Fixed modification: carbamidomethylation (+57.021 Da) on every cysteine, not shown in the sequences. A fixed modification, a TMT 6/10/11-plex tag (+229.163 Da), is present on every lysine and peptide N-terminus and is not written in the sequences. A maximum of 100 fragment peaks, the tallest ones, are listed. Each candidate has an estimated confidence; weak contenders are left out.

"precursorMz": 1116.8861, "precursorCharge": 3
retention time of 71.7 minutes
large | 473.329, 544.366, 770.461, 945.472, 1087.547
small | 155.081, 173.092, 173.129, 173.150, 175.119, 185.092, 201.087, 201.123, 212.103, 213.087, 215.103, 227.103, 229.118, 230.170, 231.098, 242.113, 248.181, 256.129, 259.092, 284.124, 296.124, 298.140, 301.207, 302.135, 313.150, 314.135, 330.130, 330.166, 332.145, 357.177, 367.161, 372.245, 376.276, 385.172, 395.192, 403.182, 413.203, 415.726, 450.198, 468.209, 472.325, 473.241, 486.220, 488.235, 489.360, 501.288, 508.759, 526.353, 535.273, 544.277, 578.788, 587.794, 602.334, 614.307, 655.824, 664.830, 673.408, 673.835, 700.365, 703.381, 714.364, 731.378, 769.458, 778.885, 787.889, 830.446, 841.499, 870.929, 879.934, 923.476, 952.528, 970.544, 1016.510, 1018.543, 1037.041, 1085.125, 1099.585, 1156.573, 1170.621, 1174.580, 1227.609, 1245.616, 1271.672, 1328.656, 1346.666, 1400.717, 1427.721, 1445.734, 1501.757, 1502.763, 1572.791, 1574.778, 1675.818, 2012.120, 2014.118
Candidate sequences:
- AAETEVDAASATVETTATETAEEAPEAPK (very strong)
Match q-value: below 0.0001
Measured neutral mass: 3347.636 Da
Residues whose order the peaks leave open: none
Peak identities: 155.08 = internal AT-H2O | 173.09 = internal AT | 173.13 = internal TV-CO | 201.09 = internal AE | 201.12 = internal TV | 213.09 = internal ET-H2O | 215.10 = internal VD | 227.10 = internal PE | 229.12 = internal EV | 230.17 = intact tag | 231.10 = internal ET | 259.09 = internal EE | 284.12 = internal AET-H2O | 298.14 = internal EAP | 301.21 = b1 | 302.14 = internal AET | 314.14 = internal ETT-H2O | 330.13 = internal AEE | 330.17 = internal TEV | 332.15 = internal ETT | 357.18 = internal VDAA | 372.25 = b2 | 376.28 = y1 | 395.19 = internal PEAP | 403.18 = internal ETTA | 473.33 = y2 | 501.29 = b3 | 526.35 = y3-H2O | 544.37 = y3 | 602.33 = b4 | 673.41 = y4 | 703.38 = a5 | 731.38 = b5 | 770.46 = y5 | 830.45 = b6 | 841.50 = y6 | 945.47 = b7 | 952.53 = y7-H2O | 970.54 = y7 | 1016.51 = b8 | 1087.55 = b9 | 1099.59 = y8 | 1156.57 = b10-H2O | 1170.62 = y9 | 1174.58 = b10 | 1227.61 = b11-H2O | 1245.62 = b11 | 1271.67 = y10 | 1328.66 = b12-H2O | 1346.67 = b12 | 1400.72 = y11 | 1427.72 = b13-H2O | 1445.73 = b13 | 1501.76 = y12 | 1502.76 = y12 M+1 | 1572.79 = y13 | 1574.78 = b14 | 1675.82 = b15

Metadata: The sample was taken from Synechococcus elongatus PCC 7942 = FACHB-805. Sample conditions: strain: PCC 7942; method: TMT labelling, nanoLC-MS/MS Q Exactive HF-X, HCD DDA; mixed conditions: uninduced, 2 h induced, 4 h induced degron system (3 replicates each). Protease for the digest: trypsin.